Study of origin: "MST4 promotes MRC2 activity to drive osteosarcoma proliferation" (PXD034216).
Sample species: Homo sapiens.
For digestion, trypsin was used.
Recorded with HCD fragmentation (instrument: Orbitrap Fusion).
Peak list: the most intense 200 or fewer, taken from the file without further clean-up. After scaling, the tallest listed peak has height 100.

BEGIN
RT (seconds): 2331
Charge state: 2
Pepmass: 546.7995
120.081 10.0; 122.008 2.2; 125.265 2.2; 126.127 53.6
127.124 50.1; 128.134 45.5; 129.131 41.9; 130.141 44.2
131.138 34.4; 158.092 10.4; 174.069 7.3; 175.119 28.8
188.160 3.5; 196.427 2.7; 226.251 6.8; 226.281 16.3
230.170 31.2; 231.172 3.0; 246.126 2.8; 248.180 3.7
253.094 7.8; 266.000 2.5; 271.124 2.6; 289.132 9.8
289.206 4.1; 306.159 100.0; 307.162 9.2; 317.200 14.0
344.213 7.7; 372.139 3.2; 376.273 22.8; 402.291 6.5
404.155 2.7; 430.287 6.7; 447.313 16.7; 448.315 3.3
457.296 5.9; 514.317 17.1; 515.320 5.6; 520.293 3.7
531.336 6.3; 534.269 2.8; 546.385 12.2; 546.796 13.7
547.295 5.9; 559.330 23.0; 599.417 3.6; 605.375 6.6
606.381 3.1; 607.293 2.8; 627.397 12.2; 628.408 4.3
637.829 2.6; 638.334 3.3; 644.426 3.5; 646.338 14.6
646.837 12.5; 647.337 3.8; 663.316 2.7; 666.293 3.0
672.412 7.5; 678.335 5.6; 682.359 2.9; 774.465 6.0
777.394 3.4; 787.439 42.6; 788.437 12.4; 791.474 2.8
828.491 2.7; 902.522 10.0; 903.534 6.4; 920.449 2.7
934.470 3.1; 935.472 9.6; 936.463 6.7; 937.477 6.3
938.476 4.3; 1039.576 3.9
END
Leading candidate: [+229.1629]-SIELDMR (prob. 98%)
PTMs: a TMT 6/10/11-plex tag on the N-terminus
Mass error: -0.3 ppm
Share of listed intensity explained: 66%
Bond coverage: 6 of 6
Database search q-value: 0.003
Source protein: Biogenesis of lysosome-related organelles complex 1 subunit 1 (BLOC1S1, P78537)
Location: 128-134
Protein's organism: Homo sapiens
Stretches of unproven order: none
Peaks accounted for: 126.127 -> tag reporter | 127.124 -> tag reporter | 128.134 -> tag reporter | 129.131 -> tag reporter | 130.141 -> tag reporter | 131.138 -> tag reporter | 158.092 -> y(1)-NH3 | 175.119 -> y(1) | 230.170 -> intact tag | 231.172 -> intact tag 13C | 289.132 -> y(2)-NH3 | 289.206 -> a(1) | 306.159 -> y(2) | 307.162 -> y(2) 13C | 317.200 -> b(1) | 402.291 -> a(2) | 404.155 -> y(3)-NH3 | 430.287 -> b(2) | 531.336 -> a(3) | 534.269 -> y(4) | 546.796 -> prec^2+ | 547.295 -> prec^2+ 13C | 559.330 -> b(3) | 663.316 -> y(5) | 672.412 -> b(4) | 787.439 -> b(5) | 788.437 -> b(5) 13C